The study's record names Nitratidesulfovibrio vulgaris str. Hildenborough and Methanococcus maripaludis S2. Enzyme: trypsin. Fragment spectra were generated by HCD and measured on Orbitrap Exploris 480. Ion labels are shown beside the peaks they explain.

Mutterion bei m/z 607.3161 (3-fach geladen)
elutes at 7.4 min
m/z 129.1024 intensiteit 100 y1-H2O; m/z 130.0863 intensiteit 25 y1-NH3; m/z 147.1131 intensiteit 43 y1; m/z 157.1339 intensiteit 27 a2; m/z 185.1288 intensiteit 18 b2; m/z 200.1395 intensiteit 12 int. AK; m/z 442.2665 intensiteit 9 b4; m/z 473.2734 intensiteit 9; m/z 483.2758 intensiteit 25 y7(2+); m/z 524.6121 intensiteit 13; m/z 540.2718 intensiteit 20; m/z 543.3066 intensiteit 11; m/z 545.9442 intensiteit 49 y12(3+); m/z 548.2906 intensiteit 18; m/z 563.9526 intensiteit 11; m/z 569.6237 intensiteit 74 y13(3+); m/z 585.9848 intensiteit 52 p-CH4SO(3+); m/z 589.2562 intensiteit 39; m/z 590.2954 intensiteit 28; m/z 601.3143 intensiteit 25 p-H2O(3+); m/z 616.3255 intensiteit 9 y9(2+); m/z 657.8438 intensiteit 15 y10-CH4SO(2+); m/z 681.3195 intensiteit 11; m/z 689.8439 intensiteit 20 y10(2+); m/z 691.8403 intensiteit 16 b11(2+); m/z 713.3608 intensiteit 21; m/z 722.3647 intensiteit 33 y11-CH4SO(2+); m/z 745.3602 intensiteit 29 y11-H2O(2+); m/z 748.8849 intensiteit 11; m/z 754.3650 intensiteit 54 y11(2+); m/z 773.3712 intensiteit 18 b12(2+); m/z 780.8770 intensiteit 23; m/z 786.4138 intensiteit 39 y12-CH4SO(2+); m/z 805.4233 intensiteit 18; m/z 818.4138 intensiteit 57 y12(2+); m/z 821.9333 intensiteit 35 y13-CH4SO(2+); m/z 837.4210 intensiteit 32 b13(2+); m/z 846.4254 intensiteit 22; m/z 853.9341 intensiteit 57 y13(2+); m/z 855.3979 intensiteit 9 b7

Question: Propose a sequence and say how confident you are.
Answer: IAKEM(+15.99)HEIREEYKK
Estimated confidence: 90%
Runners-up: none